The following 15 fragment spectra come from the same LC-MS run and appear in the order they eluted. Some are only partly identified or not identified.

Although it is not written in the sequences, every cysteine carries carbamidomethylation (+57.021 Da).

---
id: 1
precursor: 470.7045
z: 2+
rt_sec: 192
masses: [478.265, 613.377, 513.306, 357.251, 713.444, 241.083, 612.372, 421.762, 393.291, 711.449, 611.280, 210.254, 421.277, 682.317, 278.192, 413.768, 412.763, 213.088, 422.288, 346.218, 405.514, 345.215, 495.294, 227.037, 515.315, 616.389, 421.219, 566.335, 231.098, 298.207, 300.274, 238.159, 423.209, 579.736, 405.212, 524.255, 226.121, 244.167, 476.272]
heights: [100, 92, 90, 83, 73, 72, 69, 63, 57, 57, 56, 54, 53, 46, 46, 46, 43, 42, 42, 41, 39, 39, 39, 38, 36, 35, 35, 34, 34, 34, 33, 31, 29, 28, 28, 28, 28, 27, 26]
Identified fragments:
357.251 y3 +PLK
524.255 y4 +S[Phospho]
611.280 y5 +S
682.317 y6 +A
513.306 y5-H3PO4
241.083 b2-H2O
231.098 a2
Possible identities:
1) EEASS[Phospho]PLK: moderate, 80%
2) EEAS[Phospho]SPLK: very weak, 5%
The site of the modification is ambiguous.

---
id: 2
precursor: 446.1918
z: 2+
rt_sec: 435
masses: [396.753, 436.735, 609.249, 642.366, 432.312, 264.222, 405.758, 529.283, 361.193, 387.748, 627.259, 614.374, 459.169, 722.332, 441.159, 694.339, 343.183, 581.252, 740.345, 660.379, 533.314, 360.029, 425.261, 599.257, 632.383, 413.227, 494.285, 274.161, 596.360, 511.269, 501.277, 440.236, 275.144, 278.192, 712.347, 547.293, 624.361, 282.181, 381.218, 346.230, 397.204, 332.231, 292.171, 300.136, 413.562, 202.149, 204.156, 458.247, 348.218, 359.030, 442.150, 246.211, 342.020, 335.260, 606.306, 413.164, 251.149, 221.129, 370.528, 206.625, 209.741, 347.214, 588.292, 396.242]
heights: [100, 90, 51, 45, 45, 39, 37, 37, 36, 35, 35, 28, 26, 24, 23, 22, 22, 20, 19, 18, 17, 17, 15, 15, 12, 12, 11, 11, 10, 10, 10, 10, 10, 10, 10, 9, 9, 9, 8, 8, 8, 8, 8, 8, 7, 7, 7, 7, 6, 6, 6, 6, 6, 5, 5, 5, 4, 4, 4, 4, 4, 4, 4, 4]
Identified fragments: none
Possible identities: none found

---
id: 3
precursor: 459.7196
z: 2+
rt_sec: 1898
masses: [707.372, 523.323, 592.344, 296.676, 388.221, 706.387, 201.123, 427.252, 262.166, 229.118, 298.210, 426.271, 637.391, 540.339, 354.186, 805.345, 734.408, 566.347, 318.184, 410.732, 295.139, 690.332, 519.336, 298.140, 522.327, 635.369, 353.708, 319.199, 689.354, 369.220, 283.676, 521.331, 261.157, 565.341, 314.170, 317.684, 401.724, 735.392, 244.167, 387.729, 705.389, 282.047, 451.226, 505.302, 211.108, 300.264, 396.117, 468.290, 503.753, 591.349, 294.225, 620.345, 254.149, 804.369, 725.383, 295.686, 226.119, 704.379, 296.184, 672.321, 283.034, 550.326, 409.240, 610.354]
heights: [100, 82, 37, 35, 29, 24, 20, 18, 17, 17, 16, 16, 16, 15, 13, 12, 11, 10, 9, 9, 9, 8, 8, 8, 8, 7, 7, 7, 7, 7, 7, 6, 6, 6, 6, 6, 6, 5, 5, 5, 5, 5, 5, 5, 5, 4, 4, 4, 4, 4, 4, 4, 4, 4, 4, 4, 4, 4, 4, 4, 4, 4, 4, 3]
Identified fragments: none
Possible identities: no confident match

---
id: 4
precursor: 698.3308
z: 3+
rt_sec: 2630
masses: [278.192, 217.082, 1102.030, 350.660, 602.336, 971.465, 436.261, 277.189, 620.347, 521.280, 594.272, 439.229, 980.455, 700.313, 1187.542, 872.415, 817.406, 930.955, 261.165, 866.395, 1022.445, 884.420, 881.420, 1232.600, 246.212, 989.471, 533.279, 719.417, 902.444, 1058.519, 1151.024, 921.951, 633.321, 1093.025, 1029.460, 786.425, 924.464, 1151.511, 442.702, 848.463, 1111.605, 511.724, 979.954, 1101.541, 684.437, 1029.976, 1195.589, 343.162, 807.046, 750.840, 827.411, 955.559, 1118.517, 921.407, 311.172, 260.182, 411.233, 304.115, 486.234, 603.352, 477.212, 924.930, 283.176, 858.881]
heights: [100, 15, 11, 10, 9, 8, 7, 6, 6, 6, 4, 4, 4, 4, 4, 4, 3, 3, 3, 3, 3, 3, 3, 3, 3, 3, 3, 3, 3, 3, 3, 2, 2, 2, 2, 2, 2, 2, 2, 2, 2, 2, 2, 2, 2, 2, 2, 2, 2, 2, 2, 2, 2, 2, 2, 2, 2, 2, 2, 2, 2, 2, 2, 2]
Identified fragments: none
Possible identities: none found

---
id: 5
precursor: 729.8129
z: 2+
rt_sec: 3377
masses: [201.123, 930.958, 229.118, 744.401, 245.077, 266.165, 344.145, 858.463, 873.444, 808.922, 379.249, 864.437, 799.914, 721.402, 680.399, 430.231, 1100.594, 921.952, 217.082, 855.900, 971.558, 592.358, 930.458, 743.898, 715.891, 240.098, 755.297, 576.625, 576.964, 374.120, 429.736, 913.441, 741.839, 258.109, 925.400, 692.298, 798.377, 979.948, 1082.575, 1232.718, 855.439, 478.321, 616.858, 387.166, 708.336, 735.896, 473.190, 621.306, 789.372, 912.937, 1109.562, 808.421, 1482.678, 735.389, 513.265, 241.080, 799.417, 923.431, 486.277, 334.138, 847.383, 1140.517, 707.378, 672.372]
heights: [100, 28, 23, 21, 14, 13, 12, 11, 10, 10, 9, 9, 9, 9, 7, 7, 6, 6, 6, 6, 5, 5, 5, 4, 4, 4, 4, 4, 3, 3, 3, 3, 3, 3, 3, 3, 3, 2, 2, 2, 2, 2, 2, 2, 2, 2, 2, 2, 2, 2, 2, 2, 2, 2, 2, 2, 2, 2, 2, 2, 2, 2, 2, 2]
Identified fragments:
430.231 y4
755.297 y7 +GST[Phospho]
925.400 y9 +GL
258.109 b2 +EQ
201.123 y2-NH3
513.265 y5-H3PO4
240.098 b2-H2O
241.080 b2-NH3
387.166 b3-H2O
334.138 internal-FEG
Possible identities:
1) EQFEGLGST[Phospho]PDAK: weak, 45%
2) EQFEGLGS[Phospho]TPDAK: very weak, 15%
The site of the modification is ambiguous.

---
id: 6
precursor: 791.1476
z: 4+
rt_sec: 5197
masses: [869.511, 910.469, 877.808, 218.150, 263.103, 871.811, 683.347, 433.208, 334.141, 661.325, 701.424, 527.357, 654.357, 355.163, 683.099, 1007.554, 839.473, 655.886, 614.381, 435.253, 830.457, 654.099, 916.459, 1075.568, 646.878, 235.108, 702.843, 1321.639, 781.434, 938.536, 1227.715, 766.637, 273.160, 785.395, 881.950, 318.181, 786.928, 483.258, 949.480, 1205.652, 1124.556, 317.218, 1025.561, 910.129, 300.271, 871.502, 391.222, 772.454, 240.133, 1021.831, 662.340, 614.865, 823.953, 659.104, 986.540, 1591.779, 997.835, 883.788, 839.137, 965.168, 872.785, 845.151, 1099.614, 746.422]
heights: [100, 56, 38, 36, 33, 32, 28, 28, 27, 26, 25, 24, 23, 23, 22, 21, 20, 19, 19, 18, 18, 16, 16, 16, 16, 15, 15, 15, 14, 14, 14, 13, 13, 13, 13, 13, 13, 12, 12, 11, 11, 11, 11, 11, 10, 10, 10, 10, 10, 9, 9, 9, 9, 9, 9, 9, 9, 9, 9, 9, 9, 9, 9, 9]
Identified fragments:
218.150 y2 +AK
317.218 y3 +V
527.357 y5 +PL
614.381 y6 +S
701.424 y7 +S
772.454 y8 +A
869.511 y9 +P
435.253 y9++
1321.639 y13
661.325 y13++
910.469 y25+++
997.835 y27+++ +FD
318.181 b3 +VAF
433.208 b4 +D
830.457 b15++
938.536 y10-H3PO4
1025.561 y11-H3PO4
702.843 y14-H3PO4++
334.141 internal-AFD
355.163 internal-PEQ
483.258 internal-PEQK
Possible identities:
1) VAFDPEQKPLHGVLKT[Phospho]PTSS[Phospho]PASSPLVAK: strong, 85%
2) VAFDPEQKPLHGVLKT[Phospho]PTS[Phospho]SPASSPLVAK: very weak, 10%
The site of the modification is ambiguous.

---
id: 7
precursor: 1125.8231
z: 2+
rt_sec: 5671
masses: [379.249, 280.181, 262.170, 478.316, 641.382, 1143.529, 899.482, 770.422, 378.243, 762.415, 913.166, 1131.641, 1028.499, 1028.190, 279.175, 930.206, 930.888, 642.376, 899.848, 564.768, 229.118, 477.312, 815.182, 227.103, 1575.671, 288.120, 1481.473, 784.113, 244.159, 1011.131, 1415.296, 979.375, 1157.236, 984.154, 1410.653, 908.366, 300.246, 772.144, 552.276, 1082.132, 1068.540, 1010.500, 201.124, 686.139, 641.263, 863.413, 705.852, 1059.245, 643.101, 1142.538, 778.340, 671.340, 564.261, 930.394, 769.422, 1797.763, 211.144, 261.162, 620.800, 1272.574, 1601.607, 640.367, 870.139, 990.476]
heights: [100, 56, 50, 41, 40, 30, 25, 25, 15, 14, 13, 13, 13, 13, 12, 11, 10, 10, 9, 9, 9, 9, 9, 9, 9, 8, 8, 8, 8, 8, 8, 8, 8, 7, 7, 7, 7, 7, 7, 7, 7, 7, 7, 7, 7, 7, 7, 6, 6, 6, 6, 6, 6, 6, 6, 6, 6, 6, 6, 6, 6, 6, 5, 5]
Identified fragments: none
Possible identities: no peptide assigned

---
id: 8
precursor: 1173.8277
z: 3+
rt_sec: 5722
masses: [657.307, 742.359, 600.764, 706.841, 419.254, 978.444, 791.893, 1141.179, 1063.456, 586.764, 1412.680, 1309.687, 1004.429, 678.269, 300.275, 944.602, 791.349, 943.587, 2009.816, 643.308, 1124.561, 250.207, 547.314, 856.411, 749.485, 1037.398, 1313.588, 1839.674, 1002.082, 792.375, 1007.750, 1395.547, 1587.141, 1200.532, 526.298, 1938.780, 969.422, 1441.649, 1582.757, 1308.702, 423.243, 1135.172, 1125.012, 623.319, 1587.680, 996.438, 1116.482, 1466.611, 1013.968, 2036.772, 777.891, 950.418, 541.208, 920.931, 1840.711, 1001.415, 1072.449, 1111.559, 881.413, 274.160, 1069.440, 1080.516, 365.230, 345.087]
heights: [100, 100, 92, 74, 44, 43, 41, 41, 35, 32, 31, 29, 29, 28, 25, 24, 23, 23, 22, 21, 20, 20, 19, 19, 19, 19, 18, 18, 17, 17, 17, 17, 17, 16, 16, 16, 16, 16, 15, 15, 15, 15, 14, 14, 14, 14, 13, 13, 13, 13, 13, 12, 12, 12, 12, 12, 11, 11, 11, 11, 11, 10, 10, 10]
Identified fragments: none
Possible identities: not identified

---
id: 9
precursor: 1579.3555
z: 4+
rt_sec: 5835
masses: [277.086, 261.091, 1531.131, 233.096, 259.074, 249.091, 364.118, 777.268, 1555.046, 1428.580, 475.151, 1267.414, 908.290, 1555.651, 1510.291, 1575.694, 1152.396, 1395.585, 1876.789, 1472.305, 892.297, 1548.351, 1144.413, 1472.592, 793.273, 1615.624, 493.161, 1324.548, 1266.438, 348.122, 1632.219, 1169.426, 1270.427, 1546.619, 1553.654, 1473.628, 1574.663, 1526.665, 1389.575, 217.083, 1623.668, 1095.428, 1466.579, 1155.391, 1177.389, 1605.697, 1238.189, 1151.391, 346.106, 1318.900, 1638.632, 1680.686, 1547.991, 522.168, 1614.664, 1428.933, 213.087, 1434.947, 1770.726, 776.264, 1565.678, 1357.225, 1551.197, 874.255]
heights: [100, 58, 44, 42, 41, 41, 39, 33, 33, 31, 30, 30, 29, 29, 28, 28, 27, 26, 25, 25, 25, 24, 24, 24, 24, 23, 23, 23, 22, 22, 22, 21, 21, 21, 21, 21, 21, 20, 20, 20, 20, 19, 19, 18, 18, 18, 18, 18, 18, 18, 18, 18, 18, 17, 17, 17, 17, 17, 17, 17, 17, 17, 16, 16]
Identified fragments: none
Possible identities: none found

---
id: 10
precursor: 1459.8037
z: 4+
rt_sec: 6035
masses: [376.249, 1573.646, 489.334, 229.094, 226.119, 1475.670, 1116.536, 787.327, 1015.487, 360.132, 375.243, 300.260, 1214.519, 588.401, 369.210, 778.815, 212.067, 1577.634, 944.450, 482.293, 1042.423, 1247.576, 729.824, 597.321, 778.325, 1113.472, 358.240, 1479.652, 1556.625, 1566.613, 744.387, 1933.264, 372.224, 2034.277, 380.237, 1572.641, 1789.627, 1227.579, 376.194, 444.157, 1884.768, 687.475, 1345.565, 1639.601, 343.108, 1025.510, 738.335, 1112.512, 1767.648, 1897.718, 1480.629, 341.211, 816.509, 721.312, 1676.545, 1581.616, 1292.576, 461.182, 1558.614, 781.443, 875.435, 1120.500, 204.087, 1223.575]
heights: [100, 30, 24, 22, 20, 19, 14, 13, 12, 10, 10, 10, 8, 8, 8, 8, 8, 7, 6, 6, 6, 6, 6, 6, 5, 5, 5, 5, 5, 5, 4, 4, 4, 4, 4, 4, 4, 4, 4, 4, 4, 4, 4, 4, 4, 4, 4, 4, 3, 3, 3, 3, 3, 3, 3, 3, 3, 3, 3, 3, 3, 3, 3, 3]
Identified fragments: none
Possible identities: unidentified

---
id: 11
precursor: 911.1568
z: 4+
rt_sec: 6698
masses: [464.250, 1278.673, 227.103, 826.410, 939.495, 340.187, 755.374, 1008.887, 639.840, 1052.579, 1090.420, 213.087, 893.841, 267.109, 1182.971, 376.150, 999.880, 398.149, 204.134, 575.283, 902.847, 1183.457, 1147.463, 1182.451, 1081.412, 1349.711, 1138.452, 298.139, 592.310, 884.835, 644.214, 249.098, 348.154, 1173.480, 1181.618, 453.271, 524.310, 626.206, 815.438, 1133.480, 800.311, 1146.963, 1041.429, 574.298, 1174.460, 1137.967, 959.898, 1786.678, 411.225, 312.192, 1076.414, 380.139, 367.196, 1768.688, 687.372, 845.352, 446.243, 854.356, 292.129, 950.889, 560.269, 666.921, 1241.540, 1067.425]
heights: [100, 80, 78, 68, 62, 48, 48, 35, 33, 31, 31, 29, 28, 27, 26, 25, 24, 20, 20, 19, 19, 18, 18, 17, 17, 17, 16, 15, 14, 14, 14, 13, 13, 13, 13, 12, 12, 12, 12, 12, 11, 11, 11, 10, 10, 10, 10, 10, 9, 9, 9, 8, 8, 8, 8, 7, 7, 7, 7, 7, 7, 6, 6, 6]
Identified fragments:
204.134 y2 +GK
367.196 y3 +Y
464.250 y4 +P
592.310 y5 +Q
755.374 y6 +Y
826.410 y7 +A
939.495 y8 +I
1052.579 y9 +I
1181.618 y10 +E
1278.673 y11 +P
639.840 y11++
1349.711 y12 +A
267.109 b2 +EH
398.149 b3 +M
644.214 b5 +MD
800.311 b7 +GV
902.847 b15++
1008.887 b17++ +PD
1090.420 b18++ +Y
1146.963 b19++ +I
446.243 y4-H2O
575.283 y5-NH3
249.098 b2-H2O
380.139 b3-H2O
626.206 b5-H2O
1241.540 b11-H3PO4
1786.678 b15-H2O
893.841 b15-H2O++
959.898 b17-H3PO4++
999.880 b17-H2O++
1041.429 b18-H3PO4++
1081.412 b18-H2O++
1138.452 b19-NH3++
1173.480 b20-H2O++
213.087 internal-PD
227.103 internal-PE
292.129 internal-YQ
298.139 internal-APE
340.187 internal-PEI
376.150 internal-PDY
411.225 internal-IAPE
453.271 internal-PEII
524.310 internal-PEIIA
560.269 internal-PDYIA
687.372 internal-PEIIAY
1147.463 b19++ M+1
Possible identities:
1) EHMMDGVT[Phospho]TRTFCGTPDYIAPEIIAYQPYGK: very weak, 30%
2) EHMMDGVTT[Phospho]RTFCGTPDYIAPEIIAYQPYGK: very weak, 25%
3) EHMMDGVTTRTFCGT[Phospho]PDYIAPEIIAYQPYGK: very weak, 20%
4) EHMMDGVTTRT[Phospho]FCGTPDYIAPEIIAYQPYGK: very weak, 20%
The site of the modification is ambiguous.

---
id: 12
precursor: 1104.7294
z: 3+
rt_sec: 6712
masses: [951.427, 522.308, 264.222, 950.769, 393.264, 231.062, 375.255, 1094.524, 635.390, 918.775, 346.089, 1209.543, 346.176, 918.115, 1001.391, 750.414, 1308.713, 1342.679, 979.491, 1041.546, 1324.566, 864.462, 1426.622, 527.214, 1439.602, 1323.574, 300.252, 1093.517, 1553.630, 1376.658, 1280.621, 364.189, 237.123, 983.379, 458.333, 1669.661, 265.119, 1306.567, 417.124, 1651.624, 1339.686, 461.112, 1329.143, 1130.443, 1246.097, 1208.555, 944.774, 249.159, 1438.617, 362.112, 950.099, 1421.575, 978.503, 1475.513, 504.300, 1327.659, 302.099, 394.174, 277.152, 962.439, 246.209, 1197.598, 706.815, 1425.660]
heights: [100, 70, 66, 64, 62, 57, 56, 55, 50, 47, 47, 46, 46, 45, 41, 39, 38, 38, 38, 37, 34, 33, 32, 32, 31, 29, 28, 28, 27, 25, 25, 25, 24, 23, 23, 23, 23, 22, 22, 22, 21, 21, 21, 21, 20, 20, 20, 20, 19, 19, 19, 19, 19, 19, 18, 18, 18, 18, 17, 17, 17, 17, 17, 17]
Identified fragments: none
Possible identities: unassigned

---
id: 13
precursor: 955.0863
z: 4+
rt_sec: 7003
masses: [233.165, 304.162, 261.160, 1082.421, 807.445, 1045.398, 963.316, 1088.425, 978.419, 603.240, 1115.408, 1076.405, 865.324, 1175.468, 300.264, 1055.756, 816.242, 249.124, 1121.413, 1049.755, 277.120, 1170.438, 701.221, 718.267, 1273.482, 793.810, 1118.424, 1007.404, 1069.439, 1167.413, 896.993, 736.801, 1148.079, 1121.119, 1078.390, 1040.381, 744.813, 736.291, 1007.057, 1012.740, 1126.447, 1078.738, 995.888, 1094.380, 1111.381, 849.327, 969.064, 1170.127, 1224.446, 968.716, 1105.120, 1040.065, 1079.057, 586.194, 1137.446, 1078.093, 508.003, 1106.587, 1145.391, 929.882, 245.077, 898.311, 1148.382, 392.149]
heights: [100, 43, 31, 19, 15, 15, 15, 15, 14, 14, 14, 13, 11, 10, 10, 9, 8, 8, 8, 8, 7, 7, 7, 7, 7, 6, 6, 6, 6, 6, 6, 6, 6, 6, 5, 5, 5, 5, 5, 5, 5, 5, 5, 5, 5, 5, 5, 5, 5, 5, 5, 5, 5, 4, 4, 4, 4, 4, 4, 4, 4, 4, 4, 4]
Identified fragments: none
Possible identities: none found

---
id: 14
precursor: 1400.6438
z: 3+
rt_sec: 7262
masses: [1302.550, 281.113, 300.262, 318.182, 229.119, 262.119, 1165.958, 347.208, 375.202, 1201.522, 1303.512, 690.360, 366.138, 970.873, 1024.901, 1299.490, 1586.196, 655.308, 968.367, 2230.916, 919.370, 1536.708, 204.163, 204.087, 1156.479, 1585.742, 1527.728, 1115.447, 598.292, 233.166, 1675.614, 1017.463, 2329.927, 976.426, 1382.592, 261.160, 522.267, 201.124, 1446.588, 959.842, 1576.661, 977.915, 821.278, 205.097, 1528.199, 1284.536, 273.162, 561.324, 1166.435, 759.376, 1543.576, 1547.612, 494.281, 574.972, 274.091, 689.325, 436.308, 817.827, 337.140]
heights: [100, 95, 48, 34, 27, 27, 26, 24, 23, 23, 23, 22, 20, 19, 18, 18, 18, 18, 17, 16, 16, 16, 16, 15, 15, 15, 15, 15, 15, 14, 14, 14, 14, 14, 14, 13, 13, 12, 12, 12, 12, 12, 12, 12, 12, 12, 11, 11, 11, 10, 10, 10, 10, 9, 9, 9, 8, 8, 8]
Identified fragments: none
Possible identities: unidentified

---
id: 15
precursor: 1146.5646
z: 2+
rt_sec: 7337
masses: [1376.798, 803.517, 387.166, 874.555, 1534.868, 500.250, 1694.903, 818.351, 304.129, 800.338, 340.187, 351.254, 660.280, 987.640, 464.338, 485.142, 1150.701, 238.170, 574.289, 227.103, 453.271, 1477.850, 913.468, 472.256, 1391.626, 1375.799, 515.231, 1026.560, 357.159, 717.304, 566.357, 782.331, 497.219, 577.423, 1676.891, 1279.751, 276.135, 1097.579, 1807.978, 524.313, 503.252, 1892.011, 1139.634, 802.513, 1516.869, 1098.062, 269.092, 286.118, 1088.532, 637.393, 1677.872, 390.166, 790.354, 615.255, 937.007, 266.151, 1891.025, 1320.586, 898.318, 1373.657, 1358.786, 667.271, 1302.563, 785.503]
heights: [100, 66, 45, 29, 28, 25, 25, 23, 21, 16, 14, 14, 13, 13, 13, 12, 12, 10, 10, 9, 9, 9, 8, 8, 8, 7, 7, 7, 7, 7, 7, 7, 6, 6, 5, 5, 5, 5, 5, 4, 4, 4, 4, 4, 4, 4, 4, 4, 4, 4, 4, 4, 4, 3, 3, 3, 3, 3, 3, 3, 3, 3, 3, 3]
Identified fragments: none
Possible identities: not identified

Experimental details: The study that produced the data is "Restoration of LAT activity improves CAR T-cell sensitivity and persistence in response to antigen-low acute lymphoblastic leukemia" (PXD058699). Organism of origin: Homo sapiens. The sample: strain: Jurkat (CD22BBz CAR clone) co-incubated with NALM6; material: cells; time: 15 min co-incubation; extract: phosphopeptides (TiO2 and Fe-NTA enrichment); fraction: high pH fraction 5. Peptides were generated by digestion with trypsin. Mass spectrometer Q Exactive HF-X, fragmentation HCD.